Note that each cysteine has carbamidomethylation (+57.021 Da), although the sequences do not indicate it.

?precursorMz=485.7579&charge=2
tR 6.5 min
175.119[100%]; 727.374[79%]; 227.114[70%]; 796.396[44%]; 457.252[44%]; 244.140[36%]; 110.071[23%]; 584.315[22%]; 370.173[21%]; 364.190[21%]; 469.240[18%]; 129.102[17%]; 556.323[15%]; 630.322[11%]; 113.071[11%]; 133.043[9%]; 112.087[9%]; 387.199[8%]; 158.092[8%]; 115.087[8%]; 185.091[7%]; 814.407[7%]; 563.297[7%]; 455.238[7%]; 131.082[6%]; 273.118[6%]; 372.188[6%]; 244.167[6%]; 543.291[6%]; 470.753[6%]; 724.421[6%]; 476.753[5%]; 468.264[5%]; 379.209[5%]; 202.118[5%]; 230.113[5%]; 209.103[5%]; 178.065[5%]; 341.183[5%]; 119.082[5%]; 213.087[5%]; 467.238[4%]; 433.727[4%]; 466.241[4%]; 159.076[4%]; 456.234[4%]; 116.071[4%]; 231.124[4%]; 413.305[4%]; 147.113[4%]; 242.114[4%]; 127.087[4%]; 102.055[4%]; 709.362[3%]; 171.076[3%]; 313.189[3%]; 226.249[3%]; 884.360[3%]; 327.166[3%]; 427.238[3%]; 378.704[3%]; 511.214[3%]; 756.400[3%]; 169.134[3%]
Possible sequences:
- SRPSGVPDR, probability 99%
Modifications: none
Monoisotopic mass: 969.4992 Da
Precursor error: +2.1 ppm
Explained intensity: 66%
Backbone bonds with an ion: 5 of 8
Specificity: one end was not made by the enzyme
Order taken from the database: S1-R2, G5-V6, P7-D8
Explained peaks: 175.119 is y1, 387.199 is y3, 543.291 is y5, 630.322 is y6, 727.374 is y7, 364.190 is y7(2+), 244.140 is b2, 584.315 is b6, 796.396 is b8, 158.092 is y1-17, 273.118 is y2-17, 370.173 is y3-17, 469.240 is y4-17, 709.362 is y7-18, 433.727 is y8-17(2+), 227.114 is b2-17, 467.238 is b5-18, 556.323 is a6, 476.753 is precursor-18(2+), 185.091 is int(PS), 213.087 is int(PD), 242.114 is int(PSG), 341.183 is int(PSGV), 112.087 is R-17 immonium

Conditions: The enzyme used for digestion was trypsin. Analysis was carried out on Orbitrap Exploris 480.